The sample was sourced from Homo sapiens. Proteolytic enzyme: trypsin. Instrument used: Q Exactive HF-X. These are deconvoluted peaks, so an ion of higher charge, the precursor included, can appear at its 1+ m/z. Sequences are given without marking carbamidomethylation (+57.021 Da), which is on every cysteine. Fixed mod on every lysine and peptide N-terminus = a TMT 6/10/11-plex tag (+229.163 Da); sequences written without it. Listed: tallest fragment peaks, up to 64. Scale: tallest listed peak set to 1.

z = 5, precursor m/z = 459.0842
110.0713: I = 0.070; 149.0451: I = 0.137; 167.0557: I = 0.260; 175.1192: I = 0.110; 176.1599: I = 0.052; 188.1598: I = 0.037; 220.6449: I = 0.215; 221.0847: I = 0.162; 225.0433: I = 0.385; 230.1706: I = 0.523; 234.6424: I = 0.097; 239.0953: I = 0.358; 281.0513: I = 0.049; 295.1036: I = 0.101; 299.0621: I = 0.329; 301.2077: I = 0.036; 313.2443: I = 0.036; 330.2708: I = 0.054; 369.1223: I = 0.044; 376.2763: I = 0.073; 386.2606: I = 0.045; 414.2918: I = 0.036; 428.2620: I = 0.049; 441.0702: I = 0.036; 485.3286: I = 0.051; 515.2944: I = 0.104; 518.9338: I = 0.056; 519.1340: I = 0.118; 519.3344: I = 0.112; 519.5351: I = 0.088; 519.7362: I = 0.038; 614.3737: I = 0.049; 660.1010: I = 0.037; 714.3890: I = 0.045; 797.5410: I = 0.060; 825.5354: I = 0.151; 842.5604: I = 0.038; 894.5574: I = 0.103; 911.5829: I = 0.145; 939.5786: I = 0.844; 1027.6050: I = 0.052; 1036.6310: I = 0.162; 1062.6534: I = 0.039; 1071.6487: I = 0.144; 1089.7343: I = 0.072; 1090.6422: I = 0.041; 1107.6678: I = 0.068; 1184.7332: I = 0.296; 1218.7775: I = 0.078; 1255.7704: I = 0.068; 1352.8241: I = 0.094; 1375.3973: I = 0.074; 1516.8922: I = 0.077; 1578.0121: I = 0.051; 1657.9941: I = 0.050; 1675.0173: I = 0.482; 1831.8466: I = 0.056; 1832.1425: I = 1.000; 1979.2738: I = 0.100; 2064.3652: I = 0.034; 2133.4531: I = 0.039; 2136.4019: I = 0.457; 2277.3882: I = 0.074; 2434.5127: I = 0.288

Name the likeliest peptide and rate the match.
THKNPALKAQSGPVR
ID confidence: almost certain, 99%

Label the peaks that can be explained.
y1 (175.1192), y4 (428.2620), y5 (515.2944), y7 (714.3890), y8 (1071.6487), y9 (1184.7332), y10 (1255.7704), y11 (1352.8241), b2 2+ (234.6424), b3 (825.5354), b4 (939.5786), b5 (1036.6310), b6 (1107.6678), b8 (1578.0121), b6-NH3 (1090.6422), a3 (797.5410), a4 (911.5829), immonium H (110.0713), whole tag (230.1706)

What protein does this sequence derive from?
Adenylyl cyclase-associated protein 1 (CAP1, Q01518), residues 280 to 294.

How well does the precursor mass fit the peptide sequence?
The theoretical m/z is 459.0841, which gives an error of +0.2 ppm.